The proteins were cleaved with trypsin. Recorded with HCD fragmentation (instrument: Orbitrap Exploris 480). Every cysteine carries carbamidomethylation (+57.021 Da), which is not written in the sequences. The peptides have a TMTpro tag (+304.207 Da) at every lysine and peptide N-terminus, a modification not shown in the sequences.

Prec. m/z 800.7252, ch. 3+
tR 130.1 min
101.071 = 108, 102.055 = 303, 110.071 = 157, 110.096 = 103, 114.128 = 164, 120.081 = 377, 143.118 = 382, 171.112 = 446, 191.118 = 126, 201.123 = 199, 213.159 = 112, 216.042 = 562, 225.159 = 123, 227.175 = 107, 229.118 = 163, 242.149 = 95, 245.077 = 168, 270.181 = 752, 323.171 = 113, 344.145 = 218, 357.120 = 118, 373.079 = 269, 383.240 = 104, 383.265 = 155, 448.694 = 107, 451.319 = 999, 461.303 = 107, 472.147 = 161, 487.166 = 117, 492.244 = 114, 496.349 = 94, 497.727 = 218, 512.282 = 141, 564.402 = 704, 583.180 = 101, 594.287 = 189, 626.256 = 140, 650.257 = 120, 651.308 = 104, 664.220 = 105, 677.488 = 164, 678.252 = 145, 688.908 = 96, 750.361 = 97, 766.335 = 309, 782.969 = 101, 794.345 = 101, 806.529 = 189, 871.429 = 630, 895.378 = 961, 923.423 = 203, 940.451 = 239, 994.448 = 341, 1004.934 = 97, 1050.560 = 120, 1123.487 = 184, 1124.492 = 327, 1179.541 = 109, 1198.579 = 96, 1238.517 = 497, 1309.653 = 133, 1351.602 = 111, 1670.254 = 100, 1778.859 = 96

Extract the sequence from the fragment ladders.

In neutral form, the 3+ precursor at m/z 800.7252 has a mass of 2399.154 Da.

From a start of water plus a proton (19.018), the y ions read from the C-terminal end:
y1 451.319: +432.301 = K(+304.21)
y2 564.402: +113.083 = L/I
y3 677.488: +113.086 = L/I
y4 806.529: +129.041 = E
Remainder from the last y ion to MH+: 1593.63 = a gap, left open

Beginning at a proton (1.007), read the b ions from the N-terminus:
b2 594.287: +593.280 = perhaps C(+57.02) + E, after taking off the terminal +304.21 (order unknown)
b3 651.308: +57.021 = G
b4 766.335: +115.027 = D
b5 895.378: +129.043 = E
b6 994.448: +99.070 = V
b7 1123.487: +129.039 = E
b8 1238.517: +115.030 = D
b9 1351.602: +113.085 = L/I

From b 1351.602, y 806.529 and the neutral mass: 243.04 = Y(+79.97)

Putting the steps together: [593.280 Da]GDEVEDLY[Phospho]ELLK. This is not a full sequence. L stands for leucine or isoleucine, which have the same mass.

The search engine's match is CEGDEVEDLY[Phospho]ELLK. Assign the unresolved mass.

[TMTpro]-C[Carbamidomethyl]E weighs 593.280, for the gap of 593.280.
Whole peptide: calculated 2399.146 Da, measured 2399.154.

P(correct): 99%
Ions assigned: 102.055 imm E | 216.042 imm Y(ph) | 344.145 int. DEV | 451.319 y1+ | 472.147 int. DLY[Phospho] | 564.402 y2+ | 594.287 b2+ | 651.308 b3+ | 677.488 y3+ | 766.335 b4+ | 806.529 y4+ | 895.378 b5+ | 994.448 b6+ | 1123.487 b7+ | 1238.517 b8+ | 1351.602 b9+